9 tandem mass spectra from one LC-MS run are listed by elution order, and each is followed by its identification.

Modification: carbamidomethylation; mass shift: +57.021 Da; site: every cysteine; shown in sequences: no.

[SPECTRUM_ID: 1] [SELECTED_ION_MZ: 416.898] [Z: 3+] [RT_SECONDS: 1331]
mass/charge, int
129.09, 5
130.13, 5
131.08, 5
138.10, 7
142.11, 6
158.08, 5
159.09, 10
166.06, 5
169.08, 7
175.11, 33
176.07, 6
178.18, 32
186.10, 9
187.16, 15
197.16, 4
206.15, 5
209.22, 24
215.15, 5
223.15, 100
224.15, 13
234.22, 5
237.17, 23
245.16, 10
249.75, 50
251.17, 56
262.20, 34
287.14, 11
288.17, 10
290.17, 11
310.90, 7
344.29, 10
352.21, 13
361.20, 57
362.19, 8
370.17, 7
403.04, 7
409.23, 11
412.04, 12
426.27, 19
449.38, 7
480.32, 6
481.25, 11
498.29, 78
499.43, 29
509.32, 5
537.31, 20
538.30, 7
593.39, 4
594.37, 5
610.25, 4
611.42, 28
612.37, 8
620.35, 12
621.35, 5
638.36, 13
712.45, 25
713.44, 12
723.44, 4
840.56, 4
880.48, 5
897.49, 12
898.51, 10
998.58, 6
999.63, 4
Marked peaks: {"y1-17": 158.08, "y1": 175.11, "a2": 223.15, "y2-17": 245.16, "y4^2+": 249.75, "b2": 251.17, "y2": 262.20, "y3-17": 344.29, "b3": 352.21, "y3": 361.20, "y3 isotope": 362.19, "b4": 409.23, "y8^2+": 449.38, "y4-18": 480.32, "y4-17": 481.25, "y4": 498.29, "y4 isotope": 499.43, "b5": 537.31, "b5 isotope": 538.30, "y5-18": 593.39, "y5-17": 594.37, "y5": 611.42, "y5 isotope": 612.37, "b6-18": 620.35, "b6": 638.36, "y6": 712.45, "y6 isotope": 713.44, "y7": 840.56, "y8-17": 880.48, "y8": 897.49, "y9": 998.58, "y9 isotope": 999.63}
Rank 1: HITGQTLHVSR
Certainty: 99%

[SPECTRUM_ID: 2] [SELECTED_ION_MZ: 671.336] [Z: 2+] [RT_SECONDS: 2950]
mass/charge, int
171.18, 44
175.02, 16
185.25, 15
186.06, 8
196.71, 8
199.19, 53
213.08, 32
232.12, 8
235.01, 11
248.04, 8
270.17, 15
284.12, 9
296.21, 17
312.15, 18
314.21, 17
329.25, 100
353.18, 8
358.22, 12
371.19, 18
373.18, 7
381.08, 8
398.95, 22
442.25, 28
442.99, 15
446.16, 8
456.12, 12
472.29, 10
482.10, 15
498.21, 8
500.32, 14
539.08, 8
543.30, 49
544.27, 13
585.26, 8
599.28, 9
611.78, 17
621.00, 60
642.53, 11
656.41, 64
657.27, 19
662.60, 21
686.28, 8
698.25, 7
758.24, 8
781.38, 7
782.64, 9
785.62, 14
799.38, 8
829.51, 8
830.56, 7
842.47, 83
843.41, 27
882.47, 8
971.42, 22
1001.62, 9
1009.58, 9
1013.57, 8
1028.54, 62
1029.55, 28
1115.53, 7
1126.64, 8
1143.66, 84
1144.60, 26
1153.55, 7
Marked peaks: {"a2": 171.18, "y1": 175.02, "b2": 199.19, "y2": 232.12, "b3-18": 296.21, "y3-17": 312.15, "b3": 314.21, "y3": 329.25, "b4-18": 353.18, "b4": 371.19, "y4": 442.25, "a5": 472.29, "b5-18": 482.10, "b5": 500.32, "y5": 543.30, "y5 isotope": 544.27, "y12^2+": 621.00, "y6": 656.41, "y6 isotope": 657.27, "parent-18^2+": 662.60, "b7": 686.28, "b8-18": 781.38, "b8": 799.38, "y8": 842.47, "y8 isotope": 843.41, "b9-18": 882.47, "y9": 971.42, "b10": 1013.57, "y10": 1028.54, "y10 isotope": 1029.55, "y11-17": 1126.64, "y11": 1143.66, "y11 isotope": 1144.60}
Rank 1: TPDGEGELTLPGR
Certainty: 99%

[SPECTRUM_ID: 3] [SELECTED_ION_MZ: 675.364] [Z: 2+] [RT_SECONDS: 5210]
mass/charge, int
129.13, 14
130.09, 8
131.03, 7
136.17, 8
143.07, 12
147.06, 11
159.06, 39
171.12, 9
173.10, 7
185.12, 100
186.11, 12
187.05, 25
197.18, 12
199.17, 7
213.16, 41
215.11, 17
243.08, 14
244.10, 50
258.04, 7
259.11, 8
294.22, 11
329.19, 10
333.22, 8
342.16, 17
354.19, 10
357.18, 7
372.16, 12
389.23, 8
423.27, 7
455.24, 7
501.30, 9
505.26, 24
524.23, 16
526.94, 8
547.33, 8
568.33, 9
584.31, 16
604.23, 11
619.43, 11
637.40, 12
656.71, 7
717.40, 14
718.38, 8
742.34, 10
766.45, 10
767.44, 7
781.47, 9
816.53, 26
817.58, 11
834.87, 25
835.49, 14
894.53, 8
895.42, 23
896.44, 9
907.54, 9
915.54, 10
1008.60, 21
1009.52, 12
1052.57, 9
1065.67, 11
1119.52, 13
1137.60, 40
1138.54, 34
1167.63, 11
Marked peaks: {"y1-18": 129.13, "y1": 147.06, "a2": 185.12, "b2": 213.16, "y2": 294.22, "b3": 342.16, "y3": 423.27, "b4": 455.24, "y4": 524.23, "b5": 584.31, "y5": 637.40, "y6": 766.45, "y7": 895.42, "y7 isotope": 896.44, "y8": 1008.60, "y8 isotope": 1009.52, "y9-18": 1119.52, "y9": 1137.60, "y9 isotope": 1138.54}
Rank 1: VIEIEELTEFK
Certainty: 99%

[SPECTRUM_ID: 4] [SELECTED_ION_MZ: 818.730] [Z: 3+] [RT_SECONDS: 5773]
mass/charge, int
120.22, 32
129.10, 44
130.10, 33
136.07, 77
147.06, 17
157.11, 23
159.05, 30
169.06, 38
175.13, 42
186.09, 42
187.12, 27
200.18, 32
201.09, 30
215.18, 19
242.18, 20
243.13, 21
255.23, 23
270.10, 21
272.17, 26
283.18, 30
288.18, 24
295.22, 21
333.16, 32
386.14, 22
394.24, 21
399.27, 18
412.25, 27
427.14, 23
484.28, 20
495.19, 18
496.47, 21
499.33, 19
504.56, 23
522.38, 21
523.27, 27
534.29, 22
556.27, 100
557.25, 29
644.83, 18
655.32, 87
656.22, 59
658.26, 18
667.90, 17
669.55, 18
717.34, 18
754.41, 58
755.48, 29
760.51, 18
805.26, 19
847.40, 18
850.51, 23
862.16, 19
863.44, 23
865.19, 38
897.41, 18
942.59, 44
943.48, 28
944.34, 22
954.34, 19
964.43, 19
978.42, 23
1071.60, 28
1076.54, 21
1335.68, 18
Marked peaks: {"F immonium": 120.22, "Y immonium": 136.07, "y1-18": 157.11, "b2-17": 169.06, "y1": 175.13, "b2": 186.09, "y2": 272.17, "b3": 333.16, "y3": 386.14, "y4": 499.33, "y5": 556.27, "y5 isotope": 557.25, "y6": 655.32, "y7": 754.41, "y7 isotope": 755.48, "b7": 805.26, "y9": 942.59, "y9 isotope": 943.48, "b18^2+": 978.42, "y10": 1071.60, "y12": 1335.68}
Rank 1: GQFFVEPGQETYEGMVVGINPR
Certainty: 99%

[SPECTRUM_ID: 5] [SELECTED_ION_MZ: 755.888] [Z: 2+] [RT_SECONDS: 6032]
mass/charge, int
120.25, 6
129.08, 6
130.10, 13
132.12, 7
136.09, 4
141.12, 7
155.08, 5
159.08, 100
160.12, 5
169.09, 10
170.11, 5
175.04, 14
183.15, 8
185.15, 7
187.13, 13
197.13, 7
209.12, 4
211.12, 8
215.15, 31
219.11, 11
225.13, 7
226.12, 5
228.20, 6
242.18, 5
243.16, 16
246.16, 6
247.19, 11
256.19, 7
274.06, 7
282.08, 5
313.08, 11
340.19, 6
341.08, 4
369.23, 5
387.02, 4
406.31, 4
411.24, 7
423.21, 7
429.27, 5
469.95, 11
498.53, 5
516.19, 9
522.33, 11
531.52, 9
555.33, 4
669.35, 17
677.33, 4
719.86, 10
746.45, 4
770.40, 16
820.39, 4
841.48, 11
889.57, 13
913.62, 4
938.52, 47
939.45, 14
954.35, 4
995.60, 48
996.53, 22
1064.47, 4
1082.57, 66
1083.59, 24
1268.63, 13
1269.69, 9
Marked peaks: {"W immonium": 159.08, "y1": 175.04, "a2": 215.15, "b2-18": 225.13, "b2": 243.16, "y3-17": 406.31, "b3-18": 411.24, "y3": 423.21, "b3": 429.27, "y8^2+": 469.95, "b4": 516.19, "y4": 522.33, "b5-18": 555.33, "y5": 669.35, "y6": 770.40, "y7": 841.48, "y8": 938.52, "y8 isotope": 939.45, "y9": 995.60, "y9 isotope": 996.53, "y10-18": 1064.47, "y10": 1082.57, "y10 isotope": 1083.59, "y11": 1268.63, "y11 isotope": 1269.69}
Rank 1: ELWSGPATFVFTR
Certainty: 99%

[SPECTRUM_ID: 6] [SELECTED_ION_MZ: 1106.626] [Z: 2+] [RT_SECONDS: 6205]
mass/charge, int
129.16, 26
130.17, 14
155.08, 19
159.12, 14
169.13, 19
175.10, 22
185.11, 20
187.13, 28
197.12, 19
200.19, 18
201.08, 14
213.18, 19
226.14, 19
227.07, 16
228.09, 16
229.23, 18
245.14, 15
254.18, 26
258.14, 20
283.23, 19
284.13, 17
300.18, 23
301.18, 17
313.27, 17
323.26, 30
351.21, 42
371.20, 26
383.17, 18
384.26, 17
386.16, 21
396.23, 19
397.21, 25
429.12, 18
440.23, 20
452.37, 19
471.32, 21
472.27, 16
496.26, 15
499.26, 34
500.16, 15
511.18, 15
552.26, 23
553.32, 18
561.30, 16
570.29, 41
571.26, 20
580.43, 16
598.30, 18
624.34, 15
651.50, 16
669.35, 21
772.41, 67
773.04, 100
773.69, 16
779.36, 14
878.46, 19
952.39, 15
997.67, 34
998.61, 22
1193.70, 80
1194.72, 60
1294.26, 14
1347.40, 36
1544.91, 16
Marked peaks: {"b2": 129.16, "y1": 175.10, "b3": 200.19, "a4": 229.23, "y2-18": 258.14, "b5": 386.16, "a6": 471.32, "b6": 499.26, "b6 isotope": 500.16, "y6": 561.30, "a7": 570.29, "b7": 598.30, "b8": 669.35, "y16^2+": 772.41, "y10": 997.67, "y10 isotope": 998.61, "y12": 1193.70, "y12 isotope": 1194.72}
Rank 1: GAAGELVAPPGVPVPLLIGGNGTR
Certainty: 90%

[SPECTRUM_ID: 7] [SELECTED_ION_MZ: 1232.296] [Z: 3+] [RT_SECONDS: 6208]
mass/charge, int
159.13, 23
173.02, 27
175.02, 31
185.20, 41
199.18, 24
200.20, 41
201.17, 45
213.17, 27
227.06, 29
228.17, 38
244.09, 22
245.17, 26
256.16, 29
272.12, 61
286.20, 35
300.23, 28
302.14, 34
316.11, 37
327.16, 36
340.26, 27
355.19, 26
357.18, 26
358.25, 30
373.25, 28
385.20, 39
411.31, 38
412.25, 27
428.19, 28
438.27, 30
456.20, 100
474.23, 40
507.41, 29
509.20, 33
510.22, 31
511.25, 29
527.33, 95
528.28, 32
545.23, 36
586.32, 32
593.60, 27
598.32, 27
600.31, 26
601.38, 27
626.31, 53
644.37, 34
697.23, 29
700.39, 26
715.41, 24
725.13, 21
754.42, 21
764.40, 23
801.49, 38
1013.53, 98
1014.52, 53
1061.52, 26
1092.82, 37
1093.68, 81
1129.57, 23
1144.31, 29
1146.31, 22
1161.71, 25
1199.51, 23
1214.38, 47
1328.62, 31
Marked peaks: {"b2": 173.02, "y1": 175.02, "b3-18": 256.16, "y2": 272.12, "b4-18": 327.16, "b8^2+": 358.25, "y3": 385.20, "y4-18": 438.27, "y4": 456.20, "b5": 474.23, "y9^2+": 507.41, "b6": 545.23, "y11^2+": 600.31, "b7-18": 626.31, "b7": 644.37, "b8": 715.41, "b9-18": 754.42, "y7": 801.49, "y9": 1013.53, "y9 isotope": 1014.52, "y20^2+": 1092.82, "y11": 1199.51}
Rank 1: TATAEAVAGDIVAVAGIPEIM(+15.99)IGDTLADPDHAHALPR
Certainty: 90%

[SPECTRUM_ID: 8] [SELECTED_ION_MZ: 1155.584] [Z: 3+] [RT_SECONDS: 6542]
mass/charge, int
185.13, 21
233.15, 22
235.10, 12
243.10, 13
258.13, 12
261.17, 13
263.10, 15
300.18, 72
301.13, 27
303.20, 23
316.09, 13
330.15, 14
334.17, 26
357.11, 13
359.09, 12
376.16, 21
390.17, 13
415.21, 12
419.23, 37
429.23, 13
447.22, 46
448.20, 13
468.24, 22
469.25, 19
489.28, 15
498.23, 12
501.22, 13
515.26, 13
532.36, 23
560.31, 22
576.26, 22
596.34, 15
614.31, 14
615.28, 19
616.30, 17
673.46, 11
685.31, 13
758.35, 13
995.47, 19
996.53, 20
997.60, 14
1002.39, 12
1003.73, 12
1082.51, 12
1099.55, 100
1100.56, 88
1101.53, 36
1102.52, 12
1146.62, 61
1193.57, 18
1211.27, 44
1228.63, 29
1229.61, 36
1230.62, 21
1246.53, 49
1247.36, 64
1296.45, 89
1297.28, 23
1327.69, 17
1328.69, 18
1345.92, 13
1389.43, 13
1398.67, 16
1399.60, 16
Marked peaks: {"b2": 185.13, "b3": 300.18, "y2": 303.20, "y3-17": 415.21, "a4": 419.23, "b4-18": 429.23, "b4": 447.22, "b4 isotope": 448.20, "a5": 532.36, "b5": 560.31, "b7-18": 758.35, "y9": 1002.39, "y19^2+": 1003.73, "y10-17": 1082.51, "y10": 1099.55, "y10 isotope": 1100.56, "y11": 1228.63, "y24^2+": 1246.53, "y12": 1327.69, "y12 isotope": 1328.69, "y13": 1398.67, "y13 isotope": 1399.60}
Rank 1: LADFIESVVAEGVEQALSAHAVEPPASALMEQR
Certainty: 90%

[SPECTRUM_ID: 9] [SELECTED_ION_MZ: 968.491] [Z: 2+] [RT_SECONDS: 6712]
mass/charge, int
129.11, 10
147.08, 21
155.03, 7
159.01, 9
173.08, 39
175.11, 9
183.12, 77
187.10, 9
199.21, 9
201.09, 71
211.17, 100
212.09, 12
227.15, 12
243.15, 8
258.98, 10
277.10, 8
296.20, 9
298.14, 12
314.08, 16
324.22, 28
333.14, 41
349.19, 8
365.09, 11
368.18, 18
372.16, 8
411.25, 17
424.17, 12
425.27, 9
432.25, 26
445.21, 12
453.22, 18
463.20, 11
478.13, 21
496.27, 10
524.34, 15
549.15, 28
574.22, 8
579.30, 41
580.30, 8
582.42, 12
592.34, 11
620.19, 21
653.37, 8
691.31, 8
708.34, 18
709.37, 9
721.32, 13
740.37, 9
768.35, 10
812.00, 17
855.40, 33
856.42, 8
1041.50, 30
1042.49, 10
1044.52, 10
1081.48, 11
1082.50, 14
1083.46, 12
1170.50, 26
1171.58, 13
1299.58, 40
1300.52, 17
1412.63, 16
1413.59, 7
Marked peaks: {"y1-18": 129.11, "y1": 147.08, "W immonium": 159.01, "a2": 173.08, "b2-18": 183.12, "b2": 201.09, "b3-18": 296.20, "b3": 314.08, "y3": 333.14, "b4": 411.25, "y4": 432.25, "a5": 496.27, "b5": 524.34, "y5": 579.30, "y5 isotope": 580.30, "y6-17": 691.31, "y6": 708.34, "y6 isotope": 709.37, "y13^2+": 812.00, "y7": 855.40, "y7 isotope": 856.42, "y8": 1041.50, "y8 isotope": 1042.49, "b9": 1081.48, "y9": 1170.50, "y9 isotope": 1171.58, "y10": 1299.58, "y10 isotope": 1300.52, "y11": 1412.63, "y11 isotope": 1413.59}
Rank 1: AELPLIEEWFEFVGEK
Certainty: 99%

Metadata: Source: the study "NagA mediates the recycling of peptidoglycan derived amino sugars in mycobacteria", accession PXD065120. Source organism: Mycolicibacterium smegmatis. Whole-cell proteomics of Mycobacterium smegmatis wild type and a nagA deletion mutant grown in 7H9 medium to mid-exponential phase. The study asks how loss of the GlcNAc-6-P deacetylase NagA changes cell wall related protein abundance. Sample details: material: whole cells; medium: Middlebrook 7H9; time: mid-exponential phase (OD600 0.8); genotype: nagA deletion mutant. The protease used was trypsin. The instrument was Orbitrap Fusion. Fragments were measured at unit resolution, so match them within 0.5 m/z.